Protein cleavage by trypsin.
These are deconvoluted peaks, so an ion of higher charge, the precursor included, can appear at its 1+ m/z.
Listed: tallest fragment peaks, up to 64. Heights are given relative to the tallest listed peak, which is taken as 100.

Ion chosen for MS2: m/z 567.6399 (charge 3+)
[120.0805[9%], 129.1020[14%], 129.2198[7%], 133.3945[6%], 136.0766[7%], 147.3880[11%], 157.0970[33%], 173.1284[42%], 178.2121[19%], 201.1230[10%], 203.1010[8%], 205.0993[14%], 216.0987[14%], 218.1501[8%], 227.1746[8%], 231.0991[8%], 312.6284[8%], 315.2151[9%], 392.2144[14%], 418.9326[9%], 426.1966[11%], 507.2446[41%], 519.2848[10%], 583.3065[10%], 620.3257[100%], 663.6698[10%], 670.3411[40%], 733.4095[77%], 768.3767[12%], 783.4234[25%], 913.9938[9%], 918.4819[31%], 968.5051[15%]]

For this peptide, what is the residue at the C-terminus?
Lysine, symbol K.

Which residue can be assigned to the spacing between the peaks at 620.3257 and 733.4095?
Subtraction gives 113.0838, which matches the residue mass of leucine or isoleucine (L/I) (113.0841).

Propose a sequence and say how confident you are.
#1 SIKDPELNALLN[+0.9840]SSAK 0.98

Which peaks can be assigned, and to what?
620.33 is y6 | 733.41 is y7 | 173.13 is a2 | 507.24 is y5 | 670.34 is b6 | 918.48 is y9 | 783.42 is b7 | 968.51 is b9 | 392.21 is y4 | 129.10 is y1-H2O | 201.12 is b2 | 227.17 is internal-LL | 218.15 is y2

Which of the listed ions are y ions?
y2, y4, y5, y6, y7 and y9.

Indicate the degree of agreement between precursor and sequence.
The deviation from the calculated m/z of 567.6404 is -0.8 ppm.

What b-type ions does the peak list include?
b2, b6, b7 and b9.

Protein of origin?
Proliferation-associated protein 2G4 (LOC118268095, A0A2H1WJA6, Spodoptera frugiperda), residues 343 to 358; it is shared, with other genes numbering 1.